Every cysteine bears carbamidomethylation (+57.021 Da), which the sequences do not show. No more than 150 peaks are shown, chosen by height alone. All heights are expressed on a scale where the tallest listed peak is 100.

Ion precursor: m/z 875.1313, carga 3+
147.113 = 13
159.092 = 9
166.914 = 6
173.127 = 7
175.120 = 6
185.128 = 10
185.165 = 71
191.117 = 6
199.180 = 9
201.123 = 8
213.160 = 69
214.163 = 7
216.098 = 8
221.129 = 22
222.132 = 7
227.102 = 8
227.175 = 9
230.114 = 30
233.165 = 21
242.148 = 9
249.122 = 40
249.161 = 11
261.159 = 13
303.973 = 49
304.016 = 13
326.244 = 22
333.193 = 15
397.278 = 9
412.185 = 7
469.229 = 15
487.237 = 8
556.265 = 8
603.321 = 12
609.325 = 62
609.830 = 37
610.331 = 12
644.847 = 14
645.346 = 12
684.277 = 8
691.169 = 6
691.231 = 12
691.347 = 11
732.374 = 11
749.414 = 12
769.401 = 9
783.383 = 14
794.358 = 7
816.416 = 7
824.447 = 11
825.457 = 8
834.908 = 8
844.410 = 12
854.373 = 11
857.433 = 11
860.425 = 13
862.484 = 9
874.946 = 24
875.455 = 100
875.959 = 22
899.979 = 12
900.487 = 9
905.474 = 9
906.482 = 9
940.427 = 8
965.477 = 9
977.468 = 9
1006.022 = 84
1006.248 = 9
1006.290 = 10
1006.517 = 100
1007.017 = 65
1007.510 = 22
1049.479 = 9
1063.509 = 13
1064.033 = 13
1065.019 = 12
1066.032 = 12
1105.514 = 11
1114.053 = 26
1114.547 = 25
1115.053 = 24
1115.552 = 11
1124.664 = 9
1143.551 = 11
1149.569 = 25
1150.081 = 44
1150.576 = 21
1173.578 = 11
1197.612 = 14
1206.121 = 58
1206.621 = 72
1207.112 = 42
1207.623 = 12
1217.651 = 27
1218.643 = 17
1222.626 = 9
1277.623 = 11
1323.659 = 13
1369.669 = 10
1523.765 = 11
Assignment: IVLATDPDADRLAVAELQENGVWK
Confidence: 99%
Runners-up: none close
Formula: C116H187N31O38; Precursor mass error: +2.6 ppm; Matched intensity: 46%; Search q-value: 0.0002; Protein's organism: Bos taurus; Observed mass: 2622.372 Da; Residues whose order the peaks leave open: I1-V2, P7-D8, A9-V14, A15-L17, N20-V22
Peaks accounted for: 147.113: y1 | 333.193: y2 | 603.321: y5 | 732.374: y6 | 860.425: y7 | 1173.578: y10 | 899.979: y16^2 | 1006.022: y18^2 | 1063.509: y19^2 | 1114.053: y20^2 | 1149.569: y21^2 | 1206.121: y22^2 | 213.160: b2 | 326.244: b3 | 397.278: b4 | 1197.612: y22-17^2 | 185.165: a2 | 242.148: internal-AVA | 159.092: immonium W | 214.163: b2 M+1 | 900.487: y16^2 M+1 | 1006.517: y18^2 M+1 | 1007.017: y18^2 M+2 | 1007.510: y18^2 M+3 | 1114.547: y20^2 M+1 | 1115.053: y20^2 M+2 | 1115.552: y20^2 M+3 | 1150.081: y21^2 M+1 | 1150.576: y21^2 M+2 | 1206.621: y22^2 M+1

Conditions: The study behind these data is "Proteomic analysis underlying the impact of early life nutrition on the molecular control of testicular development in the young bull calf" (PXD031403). Origin (species): Bos taurus. Experimental condition: material: testes parenchyma. Enzymatic digestion was performed using trypsin. The spectra come from Q Exactive, and fragmentation was by HCD.